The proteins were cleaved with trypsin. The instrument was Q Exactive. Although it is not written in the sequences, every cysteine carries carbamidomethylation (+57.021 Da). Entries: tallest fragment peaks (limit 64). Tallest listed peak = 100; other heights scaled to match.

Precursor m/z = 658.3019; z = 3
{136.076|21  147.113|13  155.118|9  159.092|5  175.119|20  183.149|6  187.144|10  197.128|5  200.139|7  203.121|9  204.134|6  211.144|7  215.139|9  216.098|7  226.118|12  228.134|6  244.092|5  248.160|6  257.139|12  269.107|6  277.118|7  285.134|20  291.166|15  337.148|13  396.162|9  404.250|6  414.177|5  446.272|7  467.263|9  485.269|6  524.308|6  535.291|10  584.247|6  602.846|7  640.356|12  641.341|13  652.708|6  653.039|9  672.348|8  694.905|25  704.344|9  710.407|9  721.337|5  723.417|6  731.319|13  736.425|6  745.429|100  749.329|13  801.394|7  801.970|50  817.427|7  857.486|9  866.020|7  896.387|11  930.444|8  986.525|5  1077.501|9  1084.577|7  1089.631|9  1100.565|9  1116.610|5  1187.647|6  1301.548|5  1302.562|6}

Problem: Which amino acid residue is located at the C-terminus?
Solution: Lysine (K).

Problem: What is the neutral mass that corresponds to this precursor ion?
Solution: 1971.884 Da, i.e. (m/z − 1.00728) × 3.

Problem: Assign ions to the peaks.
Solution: y1 +K (147.113) | y2 +G (204.134) | y3 +S (291.166) | y4 +I (404.250) | y5 +M (535.291) | y6 +H (672.348) | y7 +E (801.394) | y9 +FE (1077.501) | b2 +HF (285.134) | b3 +E (414.177) | b6 +TSF (749.329) | b7 +F (896.387) | b10 +FEE (1301.548) | b5-H2O (584.247) | b6-H2O (731.319) | a2 (257.139) | b10 isotope (1302.562)

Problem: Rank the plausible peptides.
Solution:
1. HFETSFFFEEHMISGK (0.99)
Apparently also in the isolation window: LTNEFSVYLTK, 2+, precursor 657.85. Ions: b2 (215.139) | y2 (248.160) | y4 (524.308) | y6 (710.407) | y8 (986.525) | y9 (1100.565)